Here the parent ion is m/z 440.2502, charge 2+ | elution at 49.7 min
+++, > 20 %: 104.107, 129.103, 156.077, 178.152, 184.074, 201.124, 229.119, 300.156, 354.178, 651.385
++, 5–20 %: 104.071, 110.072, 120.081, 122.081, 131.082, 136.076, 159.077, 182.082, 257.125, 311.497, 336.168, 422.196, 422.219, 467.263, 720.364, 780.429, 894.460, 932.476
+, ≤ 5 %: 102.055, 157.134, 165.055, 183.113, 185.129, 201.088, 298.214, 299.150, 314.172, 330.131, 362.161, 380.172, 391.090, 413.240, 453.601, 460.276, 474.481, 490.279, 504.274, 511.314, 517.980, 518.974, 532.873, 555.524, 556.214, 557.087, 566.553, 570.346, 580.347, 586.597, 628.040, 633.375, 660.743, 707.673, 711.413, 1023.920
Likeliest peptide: VEALIPTH, probability 0.99
Precursor error: -0.4 ppm; From protein: Espin (ESPN, B1AK53); Location: 736-743; Species: Homo sapiens; Order taken from the database: none
Peak identities:
354.178: y(3)
201.124: a(2)
229.119: b(2)
651.385: y(6)
156.077: y(1)
300.156: b(3)
467.263: y(4)
780.429: y(7)
336.168: y(3)-H2O
110.072: H immonium
257.125: y(2)
314.172: internal-EAL
413.240: b(4)
633.375: y(6)-H2O
102.055: E immonium
580.347: y(5)
185.129: internal-AL
157.134: internal-AL-CO
201.088: internal-EA
298.214: internal-ALI

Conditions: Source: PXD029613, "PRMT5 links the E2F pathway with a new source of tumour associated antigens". The sample comes from Homo sapiens. Sample details: strain: HCT116; material: colon cancer cells. The peptides were measured without protease digestion. Instrument = Orbitrap Fusion Lumos.